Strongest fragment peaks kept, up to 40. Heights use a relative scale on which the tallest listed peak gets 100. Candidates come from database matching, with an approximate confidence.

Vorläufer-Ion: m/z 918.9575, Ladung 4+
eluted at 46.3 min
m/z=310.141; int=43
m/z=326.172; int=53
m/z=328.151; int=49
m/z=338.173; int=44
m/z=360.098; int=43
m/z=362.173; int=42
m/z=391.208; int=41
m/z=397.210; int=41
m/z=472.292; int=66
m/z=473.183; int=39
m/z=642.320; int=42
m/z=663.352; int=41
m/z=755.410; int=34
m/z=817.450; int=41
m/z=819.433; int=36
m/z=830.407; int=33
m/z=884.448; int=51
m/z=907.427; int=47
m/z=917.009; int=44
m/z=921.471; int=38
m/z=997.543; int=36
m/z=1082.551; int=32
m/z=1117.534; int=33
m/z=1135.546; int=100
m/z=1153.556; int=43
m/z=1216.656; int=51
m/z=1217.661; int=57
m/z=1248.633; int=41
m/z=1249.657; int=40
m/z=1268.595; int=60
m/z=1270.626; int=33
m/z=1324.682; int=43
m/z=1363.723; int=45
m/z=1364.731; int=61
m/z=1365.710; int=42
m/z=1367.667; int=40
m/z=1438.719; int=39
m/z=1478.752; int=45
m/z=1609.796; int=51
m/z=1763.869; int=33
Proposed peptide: AHC(triox)ILEIQRDELPTELPDLAVDFVEDKEVC(cam)K, probability 40%
Peak assignments:
310.141 → PTE-H2O internal
326.172 → LPD internal
328.151 → PTE internal
360.098 → b3
362.173 → VDF internal
397.210 → PDLA internal
473.183 → b4
663.352 → y5
907.427 → y7
1135.546 → y9-H2O
1153.556 → y9
1268.595 → y10
1367.667 → y11
1438.719 → y12
1763.869 → y15

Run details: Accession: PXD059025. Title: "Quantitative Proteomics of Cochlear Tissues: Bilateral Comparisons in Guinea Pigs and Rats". The study's record names Rattus norvegicus and Cavia porcellus. Sample conditions: run type: fraction series; material: cochlea (whole tissue); health: healthy; extract: SDS-PAGE in-gel trypsin digest; fraction: gel slice 4. Enzyme used for proteolysis: trypsin. The instrument was Q Exactive, and the fragmentation method was HCD.